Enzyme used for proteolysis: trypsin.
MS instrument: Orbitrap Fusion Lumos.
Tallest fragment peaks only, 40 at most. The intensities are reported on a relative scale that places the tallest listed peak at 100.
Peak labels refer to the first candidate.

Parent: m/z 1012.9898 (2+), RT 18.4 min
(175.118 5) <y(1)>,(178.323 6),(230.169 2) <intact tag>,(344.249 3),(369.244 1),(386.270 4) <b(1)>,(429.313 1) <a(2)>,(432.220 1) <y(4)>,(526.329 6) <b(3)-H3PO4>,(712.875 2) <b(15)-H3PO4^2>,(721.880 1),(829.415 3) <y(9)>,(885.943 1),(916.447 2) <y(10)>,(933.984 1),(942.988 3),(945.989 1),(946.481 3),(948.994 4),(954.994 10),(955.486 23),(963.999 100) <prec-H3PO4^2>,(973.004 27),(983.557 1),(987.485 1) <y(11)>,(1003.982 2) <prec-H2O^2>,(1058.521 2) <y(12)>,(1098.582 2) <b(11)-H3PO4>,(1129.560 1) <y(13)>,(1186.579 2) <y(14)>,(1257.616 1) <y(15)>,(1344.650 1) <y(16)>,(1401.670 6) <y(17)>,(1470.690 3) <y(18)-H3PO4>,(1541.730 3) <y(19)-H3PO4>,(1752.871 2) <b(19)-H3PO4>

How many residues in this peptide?
Residues: 20.

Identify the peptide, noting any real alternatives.
[+229.1629]-RAS[+79.9663]GSAGAAASPSAAAAGER [0.99]